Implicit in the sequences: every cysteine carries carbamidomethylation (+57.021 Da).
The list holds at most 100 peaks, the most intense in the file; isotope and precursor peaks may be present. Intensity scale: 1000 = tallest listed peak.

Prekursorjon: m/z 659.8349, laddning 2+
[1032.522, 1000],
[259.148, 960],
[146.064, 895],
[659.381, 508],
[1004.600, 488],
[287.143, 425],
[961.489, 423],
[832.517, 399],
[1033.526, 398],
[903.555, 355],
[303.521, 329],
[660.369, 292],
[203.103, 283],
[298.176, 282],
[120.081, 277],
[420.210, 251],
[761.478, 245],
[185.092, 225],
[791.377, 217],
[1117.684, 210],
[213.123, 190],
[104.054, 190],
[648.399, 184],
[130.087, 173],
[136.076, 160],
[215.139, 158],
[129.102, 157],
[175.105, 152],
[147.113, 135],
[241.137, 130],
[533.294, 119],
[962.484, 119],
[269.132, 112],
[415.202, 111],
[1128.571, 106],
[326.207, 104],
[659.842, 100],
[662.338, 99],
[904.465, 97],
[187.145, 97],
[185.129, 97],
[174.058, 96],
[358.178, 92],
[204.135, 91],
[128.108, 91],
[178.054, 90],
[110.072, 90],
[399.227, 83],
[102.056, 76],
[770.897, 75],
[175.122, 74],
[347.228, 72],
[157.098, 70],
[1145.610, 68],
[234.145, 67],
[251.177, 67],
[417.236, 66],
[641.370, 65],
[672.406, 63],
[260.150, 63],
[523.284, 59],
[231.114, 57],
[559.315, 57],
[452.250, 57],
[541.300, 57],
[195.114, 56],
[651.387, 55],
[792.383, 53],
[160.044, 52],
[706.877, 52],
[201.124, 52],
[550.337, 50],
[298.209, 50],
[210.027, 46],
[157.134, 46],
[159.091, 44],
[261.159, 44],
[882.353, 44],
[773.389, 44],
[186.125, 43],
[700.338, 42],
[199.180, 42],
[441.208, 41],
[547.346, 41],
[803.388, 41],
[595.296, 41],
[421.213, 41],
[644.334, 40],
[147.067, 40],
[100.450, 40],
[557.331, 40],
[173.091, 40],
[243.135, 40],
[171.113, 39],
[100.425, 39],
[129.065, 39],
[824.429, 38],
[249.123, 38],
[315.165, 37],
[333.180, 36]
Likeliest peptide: (+26)-M(ox)IAGLEEISEGK
Match probability: 90%
Close rivals: none
Modifications: an acetaldehyde adduct on the N-terminus and oxidation on M1
Monoisotopic mass: 1317.6486 Da
Precursor error: +5.0 ppm
Explained intensity: 50%
Neutral mass: 1317.655 Da
Ion assignments: immonium E = 102.06; immonium M = 104.05; int. AG = 129.07; y1-H2O = 129.10; y1-NH3 = 130.09; a1 = 146.06; a1 iso1 = 147.07; y1 = 147.11; int. IA-CO = 157.13; int. GL = 171.11; b1 = 174.06; int. IA = 185.13; y2-H2O = 186.13; int. IS = 201.12; y2 = 204.14; int. LE-CO = 215.14; int. LE = 243.14; a2 = 259.15; a2 iso1 = 260.15; b2-H2O = 269.13; b2 = 287.14; y3-H2O = 315.17; y3 = 333.18; b3 = 358.18; b4 = 415.20; y4 = 420.21; y4 iso1 = 421.21; y5 = 533.29; y6 = 662.34; y7 = 791.38; y7 iso1 = 792.38; y8 = 904.47; y9 = 961.49; y9 iso1 = 962.48; y10 = 1032.52; y10 iso1 = 1033.53; y11-NH3 = 1128.57; y11 = 1145.61

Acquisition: This sample is of Cohnella sp. origin. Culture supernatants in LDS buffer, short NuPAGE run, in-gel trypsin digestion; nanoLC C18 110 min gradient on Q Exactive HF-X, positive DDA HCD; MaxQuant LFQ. enzyme=trypsin. Tandem mass spectra were obtained by HCD.